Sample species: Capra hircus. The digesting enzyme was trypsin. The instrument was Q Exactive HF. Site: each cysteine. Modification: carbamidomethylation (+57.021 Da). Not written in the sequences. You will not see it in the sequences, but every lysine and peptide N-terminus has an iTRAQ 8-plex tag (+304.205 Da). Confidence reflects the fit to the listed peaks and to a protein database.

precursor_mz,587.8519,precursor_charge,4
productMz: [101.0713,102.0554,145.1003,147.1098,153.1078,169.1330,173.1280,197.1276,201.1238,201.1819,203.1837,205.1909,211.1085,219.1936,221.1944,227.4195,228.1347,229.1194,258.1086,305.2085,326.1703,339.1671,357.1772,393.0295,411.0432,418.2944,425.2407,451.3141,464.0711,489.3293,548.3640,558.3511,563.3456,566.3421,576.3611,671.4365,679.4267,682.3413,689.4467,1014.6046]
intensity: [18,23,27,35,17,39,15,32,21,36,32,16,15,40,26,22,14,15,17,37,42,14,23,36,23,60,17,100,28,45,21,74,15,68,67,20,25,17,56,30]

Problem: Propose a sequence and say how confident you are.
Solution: IASLPVEVQEVSLLDK
Confidence: 99%

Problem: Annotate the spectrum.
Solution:
451.3141	y1
558.3511	b3-H2O
566.3421	y2
576.3611	b3
418.2944	b1
689.4467	b4
489.3293	b2
326.1703	internal PVE
169.1330	internal PV-CO
305.2085	cleaved tag
197.1276	internal PV
1014.6046	b7
679.4267	y3
102.0554	Imm-E
357.1772	internal EVQ
201.1238	internal SL
548.3640	a3
671.4365	b4-H2O
101.0713	Imm-Q
258.1086	internal QE
173.1280	internal SL-CO
228.1347	internal VQ

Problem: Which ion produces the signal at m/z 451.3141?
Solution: For m/z 451.3141, the assignment is y1: the last residue (K), charge 1+.

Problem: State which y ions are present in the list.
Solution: y1, y2 and y3.